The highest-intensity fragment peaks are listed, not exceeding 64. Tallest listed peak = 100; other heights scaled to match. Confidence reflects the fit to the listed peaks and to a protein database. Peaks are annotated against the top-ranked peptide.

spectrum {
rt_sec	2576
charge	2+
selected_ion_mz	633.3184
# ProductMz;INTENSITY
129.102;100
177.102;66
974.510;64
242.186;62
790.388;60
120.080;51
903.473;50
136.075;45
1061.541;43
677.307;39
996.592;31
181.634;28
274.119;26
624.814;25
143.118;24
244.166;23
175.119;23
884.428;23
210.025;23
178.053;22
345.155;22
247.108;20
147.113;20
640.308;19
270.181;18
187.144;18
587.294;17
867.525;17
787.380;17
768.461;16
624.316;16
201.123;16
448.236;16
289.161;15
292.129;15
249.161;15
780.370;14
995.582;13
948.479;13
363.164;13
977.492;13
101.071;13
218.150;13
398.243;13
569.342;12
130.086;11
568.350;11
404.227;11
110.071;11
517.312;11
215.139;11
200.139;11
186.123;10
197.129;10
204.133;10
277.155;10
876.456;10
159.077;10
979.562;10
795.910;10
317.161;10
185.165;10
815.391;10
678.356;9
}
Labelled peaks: 175.119 is y1, 448.236 is y3, 677.307 is y5, 790.388 is y6, 903.473 is y7, 974.510 is y8, 1061.541 is y9, 292.129 is b2, 363.164 is b3, 274.119 is b2-H2O, 345.155 is b3-H2O, 177.102 is a1, 624.316 is prec-H2O²⁺, 120.080 is F immonium
Candidate: (cam)-FSALLNDC(cam)IR (0.80)
Precursor neutral mass: 1264.622 Da

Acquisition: The biological material was derived from Mus musculus. Experimental condition: material: keratinocytes; genotype: Cre-inducible TurboID-MAP3K1 transgenic. The digest was prepared with trypsin. Measured on Orbitrap Eclipse (HCD).